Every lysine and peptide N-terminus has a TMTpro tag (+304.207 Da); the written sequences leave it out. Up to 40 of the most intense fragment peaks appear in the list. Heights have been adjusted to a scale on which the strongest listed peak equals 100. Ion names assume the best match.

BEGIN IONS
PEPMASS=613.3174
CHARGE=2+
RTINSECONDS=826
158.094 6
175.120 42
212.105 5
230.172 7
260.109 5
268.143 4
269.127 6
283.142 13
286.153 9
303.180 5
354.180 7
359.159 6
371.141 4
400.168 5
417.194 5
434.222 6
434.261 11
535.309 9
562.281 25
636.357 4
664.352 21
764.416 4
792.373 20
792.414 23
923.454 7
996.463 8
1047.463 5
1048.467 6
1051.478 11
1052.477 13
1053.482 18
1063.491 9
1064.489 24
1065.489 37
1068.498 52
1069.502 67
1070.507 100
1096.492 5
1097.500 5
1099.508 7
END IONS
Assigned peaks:
m/z 158.094: y1-NH3
m/z 175.120: y1
m/z 286.153: y2-NH3
m/z 303.180: y2
m/z 359.159: internal TEQ
m/z 417.194: y3-NH3
m/z 434.222: y3
m/z 434.261: b1
m/z 535.309: b2
m/z 562.281: y4
m/z 636.357: a3
m/z 664.352: b3
m/z 764.416: a4
m/z 792.373: y6
m/z 792.414: b4
m/z 923.454: b5
Hits:
- ETEQMQR (0.99)
Molecular formula: C43[13C]7H85N13[15N]2O18S | Precursor mass error: +8.9 ppm | Share of listed intensity explained: 32% | Bond coverage: 6 of 6 | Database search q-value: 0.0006 | Source protein: STE20-like serine/threonine-protein kinase (Slk, O54988) | Position in protein: 1043-1049 | Taxon: Mus musculus | Measured neutral mass: 1224.620 Da

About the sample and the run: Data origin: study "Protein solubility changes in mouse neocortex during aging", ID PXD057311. Organism of origin: Mus musculus. Recorded for this sample: run type: fraction series; material: neocortex; fraction: basic pH fraction 20. Proteolysis: trypsin. Recorded with HCD fragmentation (instrument: Orbitrap Exploris 480).